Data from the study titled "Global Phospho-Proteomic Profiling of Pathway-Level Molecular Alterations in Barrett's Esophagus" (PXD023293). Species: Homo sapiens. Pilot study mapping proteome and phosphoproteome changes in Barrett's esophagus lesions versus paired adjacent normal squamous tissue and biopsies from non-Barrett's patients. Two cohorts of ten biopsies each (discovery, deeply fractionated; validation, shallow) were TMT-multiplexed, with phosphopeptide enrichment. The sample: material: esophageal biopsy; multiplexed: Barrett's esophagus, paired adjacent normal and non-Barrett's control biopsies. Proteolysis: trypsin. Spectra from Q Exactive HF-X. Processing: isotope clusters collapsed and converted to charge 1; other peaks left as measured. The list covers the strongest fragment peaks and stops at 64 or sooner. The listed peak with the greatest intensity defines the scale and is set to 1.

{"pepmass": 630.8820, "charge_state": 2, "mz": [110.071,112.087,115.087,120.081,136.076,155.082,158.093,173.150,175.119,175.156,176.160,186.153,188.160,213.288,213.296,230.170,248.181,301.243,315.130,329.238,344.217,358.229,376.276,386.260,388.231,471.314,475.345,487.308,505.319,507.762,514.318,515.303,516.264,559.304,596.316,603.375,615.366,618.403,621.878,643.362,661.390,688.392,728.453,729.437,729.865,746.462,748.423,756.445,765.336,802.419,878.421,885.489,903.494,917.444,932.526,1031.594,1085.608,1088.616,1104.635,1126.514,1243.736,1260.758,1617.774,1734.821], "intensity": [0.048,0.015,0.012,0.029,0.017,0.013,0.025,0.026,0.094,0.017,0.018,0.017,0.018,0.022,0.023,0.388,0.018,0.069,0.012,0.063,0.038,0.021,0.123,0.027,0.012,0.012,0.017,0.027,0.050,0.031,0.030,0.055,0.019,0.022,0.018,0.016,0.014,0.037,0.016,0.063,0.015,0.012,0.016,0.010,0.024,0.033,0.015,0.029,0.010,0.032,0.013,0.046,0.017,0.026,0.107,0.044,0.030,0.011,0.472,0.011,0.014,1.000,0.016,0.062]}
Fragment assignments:
m/z 376.276: y1+ +K[TMT6plex]
m/z 505.319: y2+ +E
m/z 618.403: y3+ +L
m/z 746.462: y4+ +Q
m/z 932.526: y6+ +GE
m/z 329.238: b1+ +[TMT6plex]-V
m/z 386.260: b2+ +G
m/z 515.303: b3+ +E
m/z 643.362: b4+ +Q
m/z 756.445: b5+ +L
m/z 885.489: b6+ +E
m/z 728.453: y4-H2O+
m/z 729.437: y4-NH3+
m/z 301.243: a1+
m/z 487.308: a3+
m/z 615.366: a4+
m/z 621.878: p-H2O++
m/z 1260.758: p+
m/z 315.130: int(GEQ)
m/z 230.170: tag ion
Peptide call: [TMT6plex]-VGEQLEK[TMT6plex] 99%
Molecular formula: C50[13C]8H99N11[15N]2O17 | Error: +0.3 ppm | Bond coverage: 6 of 6 | Species: Homo sapiens | Neutral mass: 1259.749 Da | Order not shown by the fragments: none